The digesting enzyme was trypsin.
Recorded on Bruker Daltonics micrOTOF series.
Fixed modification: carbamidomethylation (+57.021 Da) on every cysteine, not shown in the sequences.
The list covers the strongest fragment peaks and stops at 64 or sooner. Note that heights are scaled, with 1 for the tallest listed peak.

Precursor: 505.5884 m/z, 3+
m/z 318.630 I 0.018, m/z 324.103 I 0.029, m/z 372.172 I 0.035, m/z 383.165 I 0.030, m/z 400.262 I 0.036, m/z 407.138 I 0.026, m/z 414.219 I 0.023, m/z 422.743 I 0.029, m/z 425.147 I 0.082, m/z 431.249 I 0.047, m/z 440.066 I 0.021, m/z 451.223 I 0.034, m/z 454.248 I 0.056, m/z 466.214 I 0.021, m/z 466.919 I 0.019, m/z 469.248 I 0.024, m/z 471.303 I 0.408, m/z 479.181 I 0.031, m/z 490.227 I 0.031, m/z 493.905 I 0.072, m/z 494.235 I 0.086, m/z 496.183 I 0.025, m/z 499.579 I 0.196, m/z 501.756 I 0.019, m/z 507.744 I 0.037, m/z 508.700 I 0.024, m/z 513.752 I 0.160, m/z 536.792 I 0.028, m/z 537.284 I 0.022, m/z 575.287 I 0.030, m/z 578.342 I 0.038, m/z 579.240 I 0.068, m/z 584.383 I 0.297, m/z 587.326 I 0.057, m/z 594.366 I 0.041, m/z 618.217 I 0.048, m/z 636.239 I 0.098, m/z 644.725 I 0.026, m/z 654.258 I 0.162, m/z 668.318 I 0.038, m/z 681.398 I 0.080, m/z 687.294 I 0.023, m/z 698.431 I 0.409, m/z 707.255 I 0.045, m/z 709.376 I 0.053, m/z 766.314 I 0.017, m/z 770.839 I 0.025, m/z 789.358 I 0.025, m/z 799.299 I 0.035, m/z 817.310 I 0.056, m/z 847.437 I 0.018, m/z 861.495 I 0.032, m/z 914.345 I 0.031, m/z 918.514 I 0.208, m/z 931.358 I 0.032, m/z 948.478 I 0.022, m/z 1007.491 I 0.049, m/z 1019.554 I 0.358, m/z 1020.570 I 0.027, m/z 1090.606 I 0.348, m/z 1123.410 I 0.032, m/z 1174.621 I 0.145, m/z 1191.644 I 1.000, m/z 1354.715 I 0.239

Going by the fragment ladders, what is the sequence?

Precursor record: m/z 505.5884 | charge 3+ | neutral mass 1513.743 Da.

Here is the y series, read from the C-terminus and starting from water plus a proton (19.018):
y? 400.262: +381.244 = a gap of unknown composition
y? 471.303: +71.041 = A
y? 584.383: +113.080 = L/I
y? 698.431: +114.048 = N
y? 861.495: +163.064 = Y
y? 918.514: +57.019 = G
y? 1019.554: +101.040 = T
y? 1090.606: +71.052 = A
y? 1191.644: +101.038 = T
y? 1354.715: +163.071 = Y
Remainder from the last y ion to MH+: 160.04 = C(+57.02)

Stepping through the b ions from the N-terminus, beginning from a proton (1.007):
b2 324.103: +323.096 = a gap that may be C(+57.02) + Y (this step gives no order)
b3 425.147: +101.044 = T
b4 496.183: +71.036 = A
b6 654.258: +158.075 = a gap that may be A + S, or G + T (this step gives no order)
b7 817.310: +163.052 = Y
b8 931.358: +114.048 = N

Result: CYTATGYNLA<381.244>, incomplete where a mass is shown. Read L as L or I.

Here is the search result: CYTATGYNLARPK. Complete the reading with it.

- RPK: calculated 381.249, observed 381.244
Its calculated mass is 1513.735 Da, and the precursor gives 1513.743.

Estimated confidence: firm, 99%
Fragment assignments:
324.103,b2
400.262,y3
407.138,b3-H2O
422.743,y7-NH3(2+)
425.147,b3
431.249,y7(2+)
471.303,y4
496.183,b4
499.579,prec-H2O(3+)
536.792,y10-H2O(2+)
537.284,y10-NH3(2+)
584.383,y5
587.326,y11-H2O(2+)
636.239,b6-H2O
654.258,b6
681.398,y6-NH3
698.431,y6
799.299,b7-H2O
817.310,b7
861.495,y7
914.345,b8-NH3
918.514,y8
931.358,b8
1019.554,y9
1090.606,y10
1174.621,y11-NH3
1191.644,y11
1354.715,y12